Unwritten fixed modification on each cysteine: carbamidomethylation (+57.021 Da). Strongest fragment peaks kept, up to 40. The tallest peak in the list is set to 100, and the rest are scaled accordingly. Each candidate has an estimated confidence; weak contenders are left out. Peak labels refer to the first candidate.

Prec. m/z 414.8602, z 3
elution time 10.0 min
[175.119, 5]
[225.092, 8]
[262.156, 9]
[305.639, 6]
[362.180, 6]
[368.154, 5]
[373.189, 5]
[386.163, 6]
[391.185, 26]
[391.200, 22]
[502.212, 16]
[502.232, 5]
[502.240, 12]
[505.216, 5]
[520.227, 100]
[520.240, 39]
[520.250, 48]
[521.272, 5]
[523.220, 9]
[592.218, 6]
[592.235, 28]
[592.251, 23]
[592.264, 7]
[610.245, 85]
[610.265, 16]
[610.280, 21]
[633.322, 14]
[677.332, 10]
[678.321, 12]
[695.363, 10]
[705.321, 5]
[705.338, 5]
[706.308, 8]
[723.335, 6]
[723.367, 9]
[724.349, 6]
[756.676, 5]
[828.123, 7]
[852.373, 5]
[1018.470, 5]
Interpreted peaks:
* 175.119 = y1
* 262.156 = y2
* 362.180 = b7++
* 373.189 = y3-H2O
* 391.200 = y3
* 502.232 = y4-H2O
* 505.216 = b5-H2O
* 520.240 = y4
* 523.220 = b5
* 592.251 = b6-H2O
* 610.265 = b6
* 633.322 = y5
* 705.338 = b7-H2O
* 706.308 = b7-NH3
* 723.335 = b7
* 852.373 = b8
* 1018.470 = y9
Proposed sequence: SHPSNSLEESR
Match probability: 99%
PTMs: none
Precursor error: -3.9 ppm
Explained intensity: 30%
Protein: Calpain catalytic domain-containing protein (T265_11348, A0A074YYZ2)
Location: 64-74

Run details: Sample organism: Opisthorchis viverrini. Recorded for this sample: material: extracellular vesicles pelleting at 15,000 g (microvesicles); extract: EV cargo (luminal) proteins. Digestion protease: trypsin. The peptides were measured on TripleTOF 6600.